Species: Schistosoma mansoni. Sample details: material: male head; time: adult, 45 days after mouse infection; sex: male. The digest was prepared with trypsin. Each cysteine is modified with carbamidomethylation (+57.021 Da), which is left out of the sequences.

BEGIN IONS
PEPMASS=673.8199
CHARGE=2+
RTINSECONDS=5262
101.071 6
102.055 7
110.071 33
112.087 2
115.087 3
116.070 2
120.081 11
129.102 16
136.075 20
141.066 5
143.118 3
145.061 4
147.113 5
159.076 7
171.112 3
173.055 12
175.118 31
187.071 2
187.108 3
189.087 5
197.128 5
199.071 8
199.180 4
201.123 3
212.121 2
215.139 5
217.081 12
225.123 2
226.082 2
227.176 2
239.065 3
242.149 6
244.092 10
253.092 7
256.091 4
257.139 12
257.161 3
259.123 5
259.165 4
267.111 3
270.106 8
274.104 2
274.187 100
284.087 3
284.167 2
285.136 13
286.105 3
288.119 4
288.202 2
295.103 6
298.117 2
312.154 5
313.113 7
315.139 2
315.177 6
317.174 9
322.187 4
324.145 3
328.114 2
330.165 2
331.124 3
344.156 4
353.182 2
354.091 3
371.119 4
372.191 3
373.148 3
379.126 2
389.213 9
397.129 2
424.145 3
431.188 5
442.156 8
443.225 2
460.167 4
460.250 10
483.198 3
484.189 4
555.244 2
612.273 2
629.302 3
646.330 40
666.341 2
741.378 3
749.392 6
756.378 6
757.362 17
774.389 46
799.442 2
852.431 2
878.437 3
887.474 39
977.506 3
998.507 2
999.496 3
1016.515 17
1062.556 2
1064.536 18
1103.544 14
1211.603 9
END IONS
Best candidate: GDASEIQWADVR
Reliability: 99%
Chemical formula: C57H87N17O21 | Calculated monoisotopic mass: 1345.6262 Da | Error: -0.7 ppm | Cleavages seen: 10 of 11 | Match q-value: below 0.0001 | Neutral mass: 1345.625 Da | Stretches of unproven order: G1-D2
Peak assignments:
| m/z | ion |
|---|---|
| 175.118 | y1 |
| 274.187 | y2 |
| 389.213 | y3 |
| 460.250 | y4 |
| 646.330 | y5 |
| 774.389 | y6 |
| 887.474 | y7 |
| 1016.515 | y8 |
| 1103.544 | y9 |
| 173.055 | b2 |
| 244.092 | b3 |
| 331.124 | b4 |
| 460.167 | b5 |
| 257.161 | y2-NH3 |
| 372.191 | y3-NH3 |
| 443.225 | y4-NH3 |
| 629.302 | y5-NH3 |
| 756.378 | y6-H2O |
| 757.362 | y6-NH3 |
| 998.507 | y8-H2O |
| 999.496 | y8-NH3 |
| 226.082 | b3-H2O |
| 313.113 | b4-H2O |
| 442.156 | b5-H2O |
| 555.244 | b6-H2O |
| 145.061 | a2 |
| 141.066 | AS-H2O internal |
| 159.076 | AS internal |
| 187.071 | DA internal |
| 189.087 | SE-CO internal |
| 199.071 | SE-H2O internal |
| 217.081 | SE internal |
| 242.149 | IQ internal |
| 256.091 | DAS-H2O internal |
| 270.106 | ASE-H2O internal |
| 274.104 | DAS internal |
| 288.119 | ASE internal |
| 312.154 | SEI-H2O internal |
| 330.165 | SEI internal |
| 373.148 | WAD internal |
| 101.071 | imm Q |
| 102.055 | imm E |
| 112.087 | imm R-NH3 |